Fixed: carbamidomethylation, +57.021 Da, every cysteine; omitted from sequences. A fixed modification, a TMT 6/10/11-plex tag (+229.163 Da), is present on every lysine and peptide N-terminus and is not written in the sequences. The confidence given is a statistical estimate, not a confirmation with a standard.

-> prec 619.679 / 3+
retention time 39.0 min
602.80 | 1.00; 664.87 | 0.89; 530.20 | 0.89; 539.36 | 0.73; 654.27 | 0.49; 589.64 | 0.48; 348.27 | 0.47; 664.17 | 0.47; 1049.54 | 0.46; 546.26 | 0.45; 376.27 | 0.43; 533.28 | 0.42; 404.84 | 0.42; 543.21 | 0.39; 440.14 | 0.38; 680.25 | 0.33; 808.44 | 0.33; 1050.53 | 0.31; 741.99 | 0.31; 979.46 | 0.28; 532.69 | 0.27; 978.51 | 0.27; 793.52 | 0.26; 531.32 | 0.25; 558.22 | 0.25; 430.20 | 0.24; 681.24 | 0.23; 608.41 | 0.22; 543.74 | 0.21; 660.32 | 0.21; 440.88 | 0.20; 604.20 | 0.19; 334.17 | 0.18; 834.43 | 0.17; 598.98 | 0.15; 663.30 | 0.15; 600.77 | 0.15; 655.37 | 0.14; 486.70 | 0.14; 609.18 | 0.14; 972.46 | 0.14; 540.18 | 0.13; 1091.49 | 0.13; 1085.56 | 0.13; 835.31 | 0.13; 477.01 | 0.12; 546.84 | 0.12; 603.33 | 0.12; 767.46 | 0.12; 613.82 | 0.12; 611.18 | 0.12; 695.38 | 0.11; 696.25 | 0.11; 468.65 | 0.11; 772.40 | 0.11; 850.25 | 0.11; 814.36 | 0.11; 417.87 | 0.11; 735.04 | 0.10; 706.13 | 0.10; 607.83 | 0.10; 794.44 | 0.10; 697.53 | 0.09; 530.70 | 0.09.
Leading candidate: AEQHLAGQIFSGLTR
Certainty: 0.99
Elemental formula: C79[13C]4H134N23[15N]O24
Calculated monoisotopic mass: 1856.0107 Da
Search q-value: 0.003
Taxon: Escherichia coli
What each peak is:
* 348.27 = b4++
* 404.84 = b5++
* 430.20 = b2
* 440.14 = b6++
* 468.65 = b7++
* 530.20 = a3
* 532.69 = b8++
* 533.28 = y5
* 558.22 = b3
* 589.64 = b9++
* 613.82 = parent-H2O+++
* 663.30 = y6-NH3 or b10++
* 680.25 = y6
* 695.38 = b4
* 697.53 = b11-H2O++
* 735.04 = b12++
* 793.52 = y7
* 794.44 = y7 M+1
* 808.44 = b5
* 978.51 = y9
* 1049.54 = y10
* 1050.53 = y10 M+1

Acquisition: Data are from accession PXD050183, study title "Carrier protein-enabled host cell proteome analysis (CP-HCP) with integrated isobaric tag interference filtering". Organism of origin: Escherichia coli. Experimental condition: strain: DH5-alpha; material: cell lysate digest; medium: LB broth. For digestion, trypsin was used. The mass spectrometer used was Orbitrap Fusion, with CID as the fragmentation method. Low-resolution MS/MS; allow 0.5 m/z on fragment masses.